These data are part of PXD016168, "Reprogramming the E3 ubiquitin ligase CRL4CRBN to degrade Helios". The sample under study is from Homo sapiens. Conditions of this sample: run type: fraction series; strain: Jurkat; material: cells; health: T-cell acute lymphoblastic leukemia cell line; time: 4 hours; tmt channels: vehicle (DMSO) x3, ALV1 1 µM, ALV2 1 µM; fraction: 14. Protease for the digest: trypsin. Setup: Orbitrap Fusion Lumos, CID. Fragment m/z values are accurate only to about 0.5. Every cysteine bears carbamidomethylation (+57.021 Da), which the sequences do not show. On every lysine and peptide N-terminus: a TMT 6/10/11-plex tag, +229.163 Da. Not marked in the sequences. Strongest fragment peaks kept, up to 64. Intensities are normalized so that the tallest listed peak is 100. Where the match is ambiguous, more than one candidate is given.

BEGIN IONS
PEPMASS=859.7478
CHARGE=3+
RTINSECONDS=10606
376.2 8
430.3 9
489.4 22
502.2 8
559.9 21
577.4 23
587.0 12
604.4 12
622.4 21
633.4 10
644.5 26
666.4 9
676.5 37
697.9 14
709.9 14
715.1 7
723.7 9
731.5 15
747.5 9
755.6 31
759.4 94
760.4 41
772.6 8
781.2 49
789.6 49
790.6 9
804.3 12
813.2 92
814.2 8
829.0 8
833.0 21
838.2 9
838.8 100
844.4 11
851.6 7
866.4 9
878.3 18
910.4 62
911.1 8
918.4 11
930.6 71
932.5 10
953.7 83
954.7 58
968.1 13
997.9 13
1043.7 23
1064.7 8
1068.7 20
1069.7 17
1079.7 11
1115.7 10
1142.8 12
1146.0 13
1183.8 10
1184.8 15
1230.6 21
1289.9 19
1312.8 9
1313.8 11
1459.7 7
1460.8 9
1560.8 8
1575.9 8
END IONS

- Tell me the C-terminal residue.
  It is arginine (R).

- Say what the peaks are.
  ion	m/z
b4	759.4
b11++	813.2
y8	953.7
y15++	910.4
y8 isotope	954.7
b4 isotope	760.4
b10++	755.6
y5	644.5
b3	622.4
b7++	559.9
y9	1068.7
y9 isotope	1069.7
a4	731.5
b9++	697.9
b3-H2O	604.4
b13++	918.4
b8++	633.4
y10	1183.8
y11	1312.8
b6++	502.2
y12	1459.7

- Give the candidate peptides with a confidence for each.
  #1 NMFHPM[Oxidation]DFEDDPLVLNEIR [0.98]

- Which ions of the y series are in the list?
  y5, y8, y9, y10, y11, y12 and y15.

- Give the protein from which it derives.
  17S U2 SnRNP complex component HTATSF1 (HTATSF1, O43719), residues 270 to 288.

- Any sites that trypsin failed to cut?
  No missed sites.